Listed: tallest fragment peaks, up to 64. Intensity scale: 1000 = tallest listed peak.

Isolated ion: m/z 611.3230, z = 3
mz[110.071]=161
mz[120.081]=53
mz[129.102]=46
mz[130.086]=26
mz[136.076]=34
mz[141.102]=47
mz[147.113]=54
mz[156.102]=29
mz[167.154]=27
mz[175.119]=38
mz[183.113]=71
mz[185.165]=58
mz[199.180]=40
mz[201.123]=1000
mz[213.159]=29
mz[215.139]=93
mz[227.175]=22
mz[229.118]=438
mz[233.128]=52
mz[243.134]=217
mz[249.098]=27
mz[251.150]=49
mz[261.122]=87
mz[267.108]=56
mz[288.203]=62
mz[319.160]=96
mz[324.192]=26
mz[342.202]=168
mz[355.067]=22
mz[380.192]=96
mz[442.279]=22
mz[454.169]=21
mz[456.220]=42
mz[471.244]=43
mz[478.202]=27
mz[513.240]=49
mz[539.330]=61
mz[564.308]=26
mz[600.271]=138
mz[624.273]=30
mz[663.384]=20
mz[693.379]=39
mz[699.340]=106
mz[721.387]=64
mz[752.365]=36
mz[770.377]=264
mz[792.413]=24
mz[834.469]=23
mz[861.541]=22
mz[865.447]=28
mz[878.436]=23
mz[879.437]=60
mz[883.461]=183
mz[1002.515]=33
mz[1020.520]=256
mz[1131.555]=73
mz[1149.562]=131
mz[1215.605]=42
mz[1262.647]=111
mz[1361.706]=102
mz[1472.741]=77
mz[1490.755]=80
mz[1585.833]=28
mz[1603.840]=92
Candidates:
1) DLLEVIEHLAVSGHGDK (high)
Formula: C80H130N22O27; Matched intensity: 82%; Backbone bonds with an ion: 14 of 16; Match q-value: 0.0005; Neutral mass: 1830.947 Da
Ions assigned: a2 (201.123), b2 (229.118), y8 (770.377), y10 (1020.520), LE internal (243.134), y9 (883.461), b3 (342.202), imm. H (110.071), y6 (600.271), y11 (1149.562), y12 (1262.647), y7 (699.340), y13 (1361.706), IEH internal (380.192), y3 (319.160), LE-28 internal (215.139), y15 (1603.840), y14 (1490.755), y14-18 (1472.741), y11-18 (1131.555), VI-28 internal (185.165), EH internal (267.108), y1 (147.113), HL internal (251.150), y5 (513.240), y1-18 (129.102), b4 (471.244), y4 (456.220), LL-28 internal (199.180), y8-18 (752.365), y10-18 (1002.515), VI internal (213.159), y9-18 (865.447), y15-18 (1585.833), EH-18 internal (249.098), b3-18 (324.192), y1-17 (130.086), LL internal (227.175)

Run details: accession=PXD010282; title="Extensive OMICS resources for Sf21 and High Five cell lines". Organisms in this study: Spodoptera frugiperda and Trichoplusia ni. Sample conditions: strain: Sf21; material: cells; extract: tryptic peptides, high pH reversed-phase prefractionated; method: MaxQuant Andromeda peak list, HCD FTMS. Protease used: trypsin. Fragments with a clear isotope pattern were recalculated as singly charged ions.